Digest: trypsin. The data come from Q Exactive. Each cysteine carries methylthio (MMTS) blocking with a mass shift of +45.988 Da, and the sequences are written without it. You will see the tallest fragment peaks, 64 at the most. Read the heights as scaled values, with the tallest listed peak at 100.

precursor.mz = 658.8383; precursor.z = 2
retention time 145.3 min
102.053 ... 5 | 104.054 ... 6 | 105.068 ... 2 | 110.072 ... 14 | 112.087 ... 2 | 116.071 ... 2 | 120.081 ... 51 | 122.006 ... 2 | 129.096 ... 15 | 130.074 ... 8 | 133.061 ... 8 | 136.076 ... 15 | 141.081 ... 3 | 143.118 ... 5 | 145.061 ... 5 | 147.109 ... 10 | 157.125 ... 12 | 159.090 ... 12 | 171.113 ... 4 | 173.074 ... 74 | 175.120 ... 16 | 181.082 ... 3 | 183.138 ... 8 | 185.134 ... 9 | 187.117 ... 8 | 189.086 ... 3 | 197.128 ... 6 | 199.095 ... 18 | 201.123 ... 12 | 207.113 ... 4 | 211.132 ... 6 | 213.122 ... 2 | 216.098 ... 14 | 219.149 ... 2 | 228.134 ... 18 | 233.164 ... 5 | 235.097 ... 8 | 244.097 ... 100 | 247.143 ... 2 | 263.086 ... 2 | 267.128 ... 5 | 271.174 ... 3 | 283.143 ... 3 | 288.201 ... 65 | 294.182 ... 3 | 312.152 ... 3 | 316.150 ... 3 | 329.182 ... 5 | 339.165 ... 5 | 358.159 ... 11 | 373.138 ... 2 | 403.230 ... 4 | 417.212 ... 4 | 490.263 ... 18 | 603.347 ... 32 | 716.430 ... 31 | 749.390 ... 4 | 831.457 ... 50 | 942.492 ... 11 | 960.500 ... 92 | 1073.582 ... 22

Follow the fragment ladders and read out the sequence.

Precursor neutral mass is 1315.662 Da (m/z 658.8383, charge state 2+).

y ladder from the C-terminus, baseline water + proton = 19.018:
y1 175.120: +156.102 = R
y2 288.201: +113.081 = L/I
y3 403.230: +115.029 = D
y4 490.263: +87.033 = S
y5 603.347: +113.084 = L/I
y6 716.430: +113.083 = L/I
y7 831.457: +115.027 = D
y8 960.500: +129.043 = E
y9 1073.582: +113.082 = L/I
Taking the last y ion from MH+ leaves 243.09 = perhaps D + Q, or E + N, or G + W (order unknown)

Combined: <243.09>LEDLLSDLR. These steps give only the mass of each gap. Leu and Ile weigh the same, so both are written L.

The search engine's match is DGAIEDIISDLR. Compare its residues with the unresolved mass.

243.09: DGA, 243.086 by calculation
The whole peptide comes to 1315.662 Da, against 1315.662 measured.

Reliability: 99%
Ions assigned:
102.053 → imm E
112.087 → imm R-NH3
145.061 → a2
175.120 → y1
201.123 → int(IS)
216.098 → a3
244.097 → b3
271.174 → y2-NH3
288.201 → y2
316.150 → int(ISD)
339.165 → b4-H2O
358.159 → int(IED)
403.230 → y3
490.263 → y4
603.347 → y5
716.430 → y6
831.457 → y7
942.492 → y8-H2O
960.500 → y8
1073.582 → y9